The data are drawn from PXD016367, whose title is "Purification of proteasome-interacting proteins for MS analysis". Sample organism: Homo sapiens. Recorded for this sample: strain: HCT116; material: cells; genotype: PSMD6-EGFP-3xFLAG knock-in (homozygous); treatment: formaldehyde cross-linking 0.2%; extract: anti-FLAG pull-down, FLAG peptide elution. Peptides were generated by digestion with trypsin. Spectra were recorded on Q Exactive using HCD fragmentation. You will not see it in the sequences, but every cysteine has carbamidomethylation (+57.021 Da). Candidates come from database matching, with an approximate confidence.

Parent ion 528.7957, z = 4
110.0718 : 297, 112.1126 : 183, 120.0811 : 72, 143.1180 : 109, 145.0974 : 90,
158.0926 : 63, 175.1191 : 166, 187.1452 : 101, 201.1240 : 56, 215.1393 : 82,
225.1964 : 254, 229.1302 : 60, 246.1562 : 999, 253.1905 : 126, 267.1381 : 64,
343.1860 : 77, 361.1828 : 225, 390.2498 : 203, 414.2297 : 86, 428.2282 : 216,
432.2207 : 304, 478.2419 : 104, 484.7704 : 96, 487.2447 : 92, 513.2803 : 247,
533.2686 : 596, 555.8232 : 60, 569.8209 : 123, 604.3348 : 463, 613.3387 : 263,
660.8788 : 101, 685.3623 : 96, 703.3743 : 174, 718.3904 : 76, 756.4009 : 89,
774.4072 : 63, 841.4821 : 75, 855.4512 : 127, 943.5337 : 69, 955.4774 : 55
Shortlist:
- [Delta:H(2)C(2)]-ILHVDNHIGISIAGLTADAR | 0.90
Monoisotopic mass: 2111.1487 Da
Share of listed intensity explained: 81%
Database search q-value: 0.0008
Protein: Proteasome subunit alpha type-1 (PSMA1, P25786)
Protein positions: 63-82
Organism: Homo sapiens
Peak annotations: 110.0718: immonium H, 112.1126: a1, 158.0926: y1-NH3, 175.1191: y1, 187.1452: internal LT-CO, 201.1240: internal IS, 215.1393: internal LT, 225.1964: a2, 229.1302: y2-NH3, 246.1562: y2, 253.1905: b2, 267.1381: y5(2+), 343.1860: y7-H2O(2+), 361.1828: y3, 390.2498: b3, 428.2282: b7(2+), 432.2207: y4, 484.7704: b8(2+), 513.2803: b9(2+), 533.2686: y5, 569.8209: b10(2+), 613.3387: b11(2+), 660.8788: b12-H2O(2+), 685.3623: y7-H2O, 703.3743: y7, 718.3904: b6, 756.4009: y8-H2O, 774.4072: y8, 855.4512: b7